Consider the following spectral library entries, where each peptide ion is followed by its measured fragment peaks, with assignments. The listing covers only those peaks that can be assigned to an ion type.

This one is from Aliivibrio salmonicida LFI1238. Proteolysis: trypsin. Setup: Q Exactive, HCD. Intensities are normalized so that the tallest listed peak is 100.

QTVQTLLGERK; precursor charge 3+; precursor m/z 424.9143
```text
1) 101.071 37 [a1]
2) 102.055 6 [Imm-E]
3) 112.087 4 [Imm-R-NH3]
4) 129.102 55 [y1-H2O]
5) 130.086 13 [y1-NH3]
6) 143.118 3 [internal-LG-CO]
7) 147.113 17 [y1]
8) 171.113 4 [internal-LG]
9) 173.128 16 [internal-TV-CO]
10) 183.113 5 [internal-TV-H2O]
11) 187.144 25 [internal-TL-CO]
12) 200.139 5 [internal-VQ-CO]
13) 201.123 12 [internal-TV]
14) 202.119 5 [a2]
15) 212.103 24 [b2-H2O]
16) 213.087 13 [b2-NH3]
17) 215.139 13 [internal-TL]
18) 228.134 19 [internal-VQ]
19) 230.113 13 [b2]
20) 245.143 10 [y4²⁺]
21) 286.187 5 [y2-NH3]
22) 301.684 24 [y5²⁺]
23) 303.214 12 [y2]
24) 311.171 15 [b3-H2O]
25) 312.155 6 [b3-NH3]
26) 329.181 8 [b3]
27) 343.172 4 [internal-GER]
28) 358.226 5 [y6²⁺]
29) 408.750 10 [y7²⁺]
30) 418.910 8 [p-H2O³⁺]
31) 432.256 4 [y3]
32) 439.229 19 [b4-H2O]
33) 456.257 5 [internal-LGER]
34) 457.240 3 [b4]
35) 463.774 23 [y8-H2O²⁺]
36) 464.268 33 [y8-NH3²⁺]
37) 471.266 4 [y4-H2O]
38) 472.251 5 [y4-NH3]
39) 472.779 8 [y8²⁺]
40) 489.278 100 [y4]
41) 522.314 6 [y9²⁺]
42) 540.277 26 [b5-H2O]
43) 558.287 5 [b5]
44) 584.350 3 [y5-H2O]
45) 602.362 83 [y5]
46) 653.360 7 [b6-H2O]
47) 715.445 13 [y6]
48) 816.493 13 [y7]
```
ID confidence: 99%

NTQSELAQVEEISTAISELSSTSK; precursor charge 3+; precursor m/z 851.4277
```text
1) 183.113 10 [internal-IS-H2O]
2) 185.128 7 [internal-LA]
3) 188.103 15 [a2]
4) 189.087 7 [internal-ST]
5) 198.087 10 [b2-H2O]
6) 199.071 8 [b2-NH3]
7) 200.103 14 [internal-AQ]
8) 201.123 17 [internal-IS]
9) 215.139 13 [internal-EL-CO]
10) 216.098 28 [b2]
11) 216.134 7 [y2-H2O]
12) 217.082 16 [internal-SE]
13) 228.134 11 [internal-QV]
14) 229.118 24 [internal-VE]
15) 234.145 28 [y2]
16) 241.082 17 [internal-EE-H2O]
17) 243.134 11 [internal-EL]
18) 259.092 36 [internal-EE]
19) 299.171 7 [internal-AQV]
20) 312.155 18 [internal-SEL-H2O]
21) 313.187 9 [internal-LAQ]
22) 326.146 14 [b3-H2O]
23) 327.130 12 [b3-NH3]
24) 330.166 24 [internal-SEL]
25) 335.192 24 [y3]
26) 344.157 15 [b3]
27) 345.140 9 [internal-QSE]
28) 357.177 11 [internal-QVE]
29) 358.160 23 [internal-VEE]
30) 372.176 8 [internal-EEI]
31) 401.203 7 [internal-SELA]
32) 413.178 8 [b4-H2O]
33) 422.224 54 [y4]
34) 431.189 11 [b4]
35) 486.219 10 [internal-QVEE]
36) 509.257 58 [y5]
37) 542.220 18 [b5-H2O]
38) 560.231 16 [b5]
39) 622.340 36 [y6]
40) 655.304 18 [b6-H2O]
41) 656.288 15 [b6-NH3]
42) 673.315 23 [b6]
43) 726.341 15 [b7-H2O]
44) 727.326 21 [b7-NH3]
45) 733.372 7 [y7-H2O]
46) 744.351 16 [b7]
47) 751.383 33 [y7]
48) 820.407 7 [y8-H2O]
49) 838.415 100 [y8]
50) 854.400 12 [b8-H2O]
51) 855.386 16 [b8-NH3]
52) 872.410 25 [b8]
53) 951.499 84 [y9]
54) 954.452 13 [b9-NH3]
55) 971.479 24 [b9]
56) 1022.536 46 [y10]
57) 1100.521 10 [b10]
58) 1123.585 33 [y11]
59) 1210.617 58 [y12]
60) 1229.565 22 [b11]
61) 1323.701 11 [y13]
62) 1452.742 7 [y14]
```
ID confidence: 99%

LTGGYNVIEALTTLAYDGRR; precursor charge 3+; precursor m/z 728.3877
```text
1) 159.076 11 [internal-TG]
2) 175.119 44 [y1]
3) 185.165 12 [internal-VI-CO]
4) 186.124 13 [internal-NV-CO]
5) 187.144 65 [a2]
6) 194.624 9 [y3²⁺]
7) 197.128 33 [b2-H2O]
8) 213.160 12 [internal-VI]
9) 214.119 8 [internal-NV]
10) 215.139 44 [b2]
11) 216.098 15 [internal-TGG]
12) 243.134 15 [y4-H2O²⁺]
13) 254.150 27 [b3-H2O]
14) 278.113 23 [internal-YN]
15) 314.171 13 [internal-IEA]
16) 335.135 8 [internal-GYN]
17) 371.213 8 [y3-NH3]
18) 388.241 81 [y3]
19) 392.157 12 [internal-GGYN]
20) 485.257 24 [y4-H2O]
21) 503.267 9 [y4]
22) 618.839 21 [y11²⁺]
23) 683.359 37 [y12²⁺]
24) 739.901 74 [y13²⁺]
25) 789.434 25 [y14²⁺]
26) 846.457 39 [y15²⁺]
27) 927.989 13 [y16²⁺]
28) 956.498 17 [y17²⁺]
29) 976.506 10 [y18-NH3²⁺]
30) 985.010 100 [y18²⁺]
31) 1034.528 7 [y9-H2O]
32) 1035.533 50 [y19²⁺]
33) 1219.652 9 [y11-NH3]
34) 1348.692 11 [y12-NH3]
35) 1461.770 7 [y13-NH3]
```
ID confidence: 99%

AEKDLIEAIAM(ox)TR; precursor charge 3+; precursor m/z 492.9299
```text
1) 102.055 54 [Imm-E]
2) 158.092 9 [y1-NH3]
3) 173.092 28 [a2]
4) 175.119 27 [y1]
5) 183.076 6 [b2-H2O]
6) 201.087 23 [b2]
7) 215.624 4 [y4-CH4SO²⁺]
8) 247.623 7 [y4²⁺]
9) 259.140 10 [y2-NH3]
10) 276.166 24 [y2]
11) 296.160 4 [internal-IEA-H2O]
12) 304.164 11 [y5²⁺]
13) 311.171 5 [b3-H2O]
14) 314.170 5 [internal-IEA]
15) 329.181 5 [b3]
16) 342.202 5 [internal-DLI]
17) 357.212 16 [internal-KDL]
18) 359.203 19 [y3-CH4SO]
19) 400.214 6 [b7²⁺]
20) 423.201 28 [y3]
21) 426.198 8 [b4-H2O]
22) 430.240 100 [y4-CH4SO]
23) 444.208 22 [b4]
24) 470.297 8 [internal-KDLI]
25) 486.254 4 [internal-EKDL]
26) 529.297 10 [a5]
27) 539.282 10 [b5-H2O]
28) 543.324 42 [y5-CH4SO]
29) 557.292 44 [b5]
30) 607.323 38 [y5]
31) 614.361 45 [y6-CH4SO]
32) 652.365 4 [b6-H2O]
33) 670.376 27 [b6]
34) 678.359 34 [y6]
35) 743.403 28 [y7-CH4SO]
36) 789.391 5 [y7-H2O]
37) 799.419 12 [b7]
38) 807.402 17 [y7]
39) 870.455 12 [b8]
```
ID confidence: 99%

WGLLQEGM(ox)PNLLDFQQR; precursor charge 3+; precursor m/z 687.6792
```text
1) 159.091 26 [Imm-W]
2) 175.119 23 [y1]
3) 244.108 44 [b2]
4) 286.151 10 [y2-NH3]
5) 303.177 11 [y2]
6) 315.130 7 [internal-QEG]
7) 316.096 10 [internal-EGM(ox)-H2O]
8) 325.187 22 [internal-PNL]
9) 334.106 7 [internal-EGM(ox)]
10) 357.194 30 [b3]
11) 414.212 6 [y3-NH3]
12) 431.236 15 [y3]
13) 442.281 6 [a4]
14) 462.164 5 [internal-QEGM(ox)]
15) 470.276 6 [b4]
16) 565.800 6 [y9²⁺]
17) 566.302 7 [y9²⁺ isotope]
18) 578.304 75 [y4]
19) 581.308 6 [b5-NH3]
20) 598.332 10 [b5]
21) 693.331 100 [y5]
22) 784.398 8 [b7]
23) 806.415 73 [y6]
24) 867.436 5 [b8-CH4SO]
25) 919.499 28 [y7]
26) 931.434 14 [b8]
27) 1033.542 11 [y8]
28) 1113.566 12 [y9-NH3]
29) 1130.594 33 [y9]
```
ID confidence: 99%

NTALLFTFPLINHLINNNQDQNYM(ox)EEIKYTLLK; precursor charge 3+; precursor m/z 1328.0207
```text
1) 286.176 10 [internal-TAL]
2) 287.135 100 [b3]
3) 298.212 6 [internal-ALL]
4) 324.228 3 [internal-PLI]
5) 344.197 6 [internal-LFT-H2O]
6) 362.207 5 [internal-LFT]
7) 365.194 9 [internal-INH]
8) 372.224 5 [a4]
9) 373.280 5 [y3]
10) 382.208 13 [b4-H2O]
11) 383.191 13 [b4-NH3]
12) 399.260 5 [internal-TALL]
13) 400.219 61 [b4]
14) 438.271 5 [internal-PLIN]
15) 474.329 11 [y4]
16) 478.275 5 [internal-LINH]
17) 485.308 6 [a5]
18) 495.293 13 [b5-H2O]
19) 496.272 7 [b5-NH3]
20) 506.297 4 [internal-IKYT]
21) 513.303 16 [b5]
22) 575.330 10 [internal-PLINH]
23) 619.382 8 [y5-H2O]
24) 637.392 18 [y5]
25) 643.344 8 [b6-NH3]
26) 660.371 4 [b6]
27) 688.413 9 [internal-PLINHL]
28) 743.409 9 [b7-H2O]
29) 765.486 14 [y6]
30) 878.570 8 [y7]
31) 890.477 4 [b8-H2O]
32) 1007.615 4 [y8]
33) 1136.657 4 [y9]
34) 1367.669 4 [y22-NH3²⁺]
35) 1446.760 3 [y11]
36) 1489.247 4 [y24²⁺]
37) 1505.785 9 [y25-CH4SO²⁺]
38) 1529.272 6 [y25-NH3²⁺]
39) 1537.784 11 [y25²⁺]
40) 1602.812 4 [y26-NH3²⁺]
41) 1629.838 6 [y27-CH4SO²⁺]
42) 1653.330 5 [y27-NH3²⁺]
43) 1661.846 5 [y27²⁺]
44) 1662.341 13 [y27²⁺ isotope]
45) 1671.818 3 [y13-NH3]
46) 1688.848 4 [y13]
47) 1689.852 6 [y13 isotope]
48) 1703.374 6 [y28-CH4SO²⁺]
49) 1726.875 5 [y28-NH3²⁺]
50) 1735.381 6 [y28²⁺]
51) 1735.880 17 [y28²⁺ isotope]
52) 1791.911 6 [y29²⁺]
53) 1803.883 3 [y14]
54) 2274.076 4 [y18]
```
ID confidence: 99%